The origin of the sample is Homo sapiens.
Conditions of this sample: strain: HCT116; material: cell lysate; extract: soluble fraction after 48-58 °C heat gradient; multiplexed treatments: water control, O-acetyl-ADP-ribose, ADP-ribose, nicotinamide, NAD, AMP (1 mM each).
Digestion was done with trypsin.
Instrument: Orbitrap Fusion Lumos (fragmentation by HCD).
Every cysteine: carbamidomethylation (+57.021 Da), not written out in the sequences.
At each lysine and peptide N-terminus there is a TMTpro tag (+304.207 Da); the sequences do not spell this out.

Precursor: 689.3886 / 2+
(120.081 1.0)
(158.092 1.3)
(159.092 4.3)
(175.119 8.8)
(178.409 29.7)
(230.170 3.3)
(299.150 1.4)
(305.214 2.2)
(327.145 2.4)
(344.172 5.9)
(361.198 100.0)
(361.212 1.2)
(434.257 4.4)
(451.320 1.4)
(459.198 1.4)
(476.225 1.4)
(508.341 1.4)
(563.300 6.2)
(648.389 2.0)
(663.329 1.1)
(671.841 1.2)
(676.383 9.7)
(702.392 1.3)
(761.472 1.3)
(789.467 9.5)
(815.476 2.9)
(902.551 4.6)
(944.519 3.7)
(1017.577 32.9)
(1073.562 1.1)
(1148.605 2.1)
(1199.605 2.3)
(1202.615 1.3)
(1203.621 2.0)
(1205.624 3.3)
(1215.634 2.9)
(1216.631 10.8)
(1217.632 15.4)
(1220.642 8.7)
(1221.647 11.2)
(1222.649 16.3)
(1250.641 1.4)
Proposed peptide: EELLLDWR
How sure: 99%
Elemental formula: C57[13C]7H101N13[15N]2O18
Cleavages seen: 7 of 7
Measured neutral mass: 1376.763 Da
Order not fixed by the main ion series: none
What each peak is: 158.092: y1-NH3, 159.092: W immonium, 175.119: y1, 305.214: cleaved tag, 344.172: y2-NH3, 361.198: y2, 434.257: b1, 459.198: y3-NH3, 476.225: y3, 563.300: b2, 648.389: a3, 676.383: b3, 702.392: y5, 761.472: a4, 789.467: b4, 815.476: y6, 902.551: b5, 944.519: y7, 1017.577: b6